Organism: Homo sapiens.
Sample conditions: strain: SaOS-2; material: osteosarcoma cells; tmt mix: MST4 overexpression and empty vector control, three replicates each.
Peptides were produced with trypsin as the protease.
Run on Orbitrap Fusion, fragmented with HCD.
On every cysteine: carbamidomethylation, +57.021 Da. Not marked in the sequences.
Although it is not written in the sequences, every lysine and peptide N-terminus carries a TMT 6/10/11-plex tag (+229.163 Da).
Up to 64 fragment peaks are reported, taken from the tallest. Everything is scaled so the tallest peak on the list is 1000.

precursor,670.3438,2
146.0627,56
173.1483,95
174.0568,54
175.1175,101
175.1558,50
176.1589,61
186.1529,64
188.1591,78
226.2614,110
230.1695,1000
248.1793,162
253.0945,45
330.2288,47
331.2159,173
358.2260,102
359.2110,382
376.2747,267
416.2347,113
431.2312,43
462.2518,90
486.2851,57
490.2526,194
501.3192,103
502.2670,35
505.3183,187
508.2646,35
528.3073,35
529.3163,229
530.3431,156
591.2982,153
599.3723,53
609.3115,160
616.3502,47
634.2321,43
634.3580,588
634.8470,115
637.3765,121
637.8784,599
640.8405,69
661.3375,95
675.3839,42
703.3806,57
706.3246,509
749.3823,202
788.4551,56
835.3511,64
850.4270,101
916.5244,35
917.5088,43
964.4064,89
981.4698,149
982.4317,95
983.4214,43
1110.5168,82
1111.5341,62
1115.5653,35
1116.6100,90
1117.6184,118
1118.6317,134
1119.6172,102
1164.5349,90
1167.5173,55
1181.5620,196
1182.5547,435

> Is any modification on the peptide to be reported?
Yes, the peptide is modified: deamidation on N4.

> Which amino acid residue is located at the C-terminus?
The residue is lysine (K).

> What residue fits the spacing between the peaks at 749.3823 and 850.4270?
Gap of 101.0447 observed, consistent with residue mass 101.0477 for threonine (T).

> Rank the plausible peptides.
#1 EMTN(deam)EEK | 99%

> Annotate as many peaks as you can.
{"376.2747": "y1", "505.3183": "y2", "634.3580": "y3", "749.3823": "y4", "850.4270": "y5", "981.4698": "y6", "359.2110": "b1", "490.2526": "b2", "591.2982": "b3", "706.3246": "b4", "964.4064": "b6", "616.3502": "y3-H2O", "331.2159": "a1", "462.2518": "a2", "661.3375": "precursor-H2O^2", "230.1695": "cleaved tag"}

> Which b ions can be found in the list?
b1, b2, b3, b4 and b6.